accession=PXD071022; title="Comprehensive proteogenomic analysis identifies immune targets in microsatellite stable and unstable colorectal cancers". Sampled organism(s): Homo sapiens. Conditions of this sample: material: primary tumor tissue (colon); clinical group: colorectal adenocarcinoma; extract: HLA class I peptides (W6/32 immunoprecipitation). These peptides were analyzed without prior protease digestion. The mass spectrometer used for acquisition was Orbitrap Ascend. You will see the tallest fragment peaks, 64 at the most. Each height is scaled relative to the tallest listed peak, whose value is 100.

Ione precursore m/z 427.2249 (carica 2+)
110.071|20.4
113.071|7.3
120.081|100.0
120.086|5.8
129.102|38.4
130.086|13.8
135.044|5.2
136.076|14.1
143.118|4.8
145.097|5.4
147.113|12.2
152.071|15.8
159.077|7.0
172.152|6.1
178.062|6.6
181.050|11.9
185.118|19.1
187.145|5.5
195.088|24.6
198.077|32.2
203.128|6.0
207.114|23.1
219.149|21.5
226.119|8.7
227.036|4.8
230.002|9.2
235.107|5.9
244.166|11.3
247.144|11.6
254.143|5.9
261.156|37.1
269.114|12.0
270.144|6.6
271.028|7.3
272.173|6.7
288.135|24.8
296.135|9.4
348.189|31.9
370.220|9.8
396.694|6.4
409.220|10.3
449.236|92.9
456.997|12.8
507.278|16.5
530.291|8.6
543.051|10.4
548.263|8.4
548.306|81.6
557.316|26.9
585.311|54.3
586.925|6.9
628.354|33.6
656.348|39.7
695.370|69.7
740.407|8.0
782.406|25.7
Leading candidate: ASFVTSNK
Assignment confidence: 99%
Modified residues: none
Molecular formula: C37H60N10O13
Precursor mass error: +1.3 ppm
Explained intensity: 54%
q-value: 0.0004
Protein match: Interferon regulatory factor 2 (IRF2, P14316)
Position in protein: 278-285
Protein's organism: Homo sapiens
Observed mass: 852.435 Da
Order not shown by the fragments: none
Annotation: {"y(1)": 147.113, "y(2)": 261.156, "y(3)": 348.189, "y(4)": 449.236, "y(5)": 548.306, "y(6)": 695.370, "y(7)": 782.406, "b(2)": 159.077, "y(1)-H2O": 129.102, "y(1)-NH3": 130.086, "y(5)-H2O": 530.291, "b(3)-H2O": 288.135, "int(SF-CO)": 207.114, "int(FV-CO)": 219.149, "int(SF)": 235.107, "int(FV)": 247.144, "imm(F)": 120.081}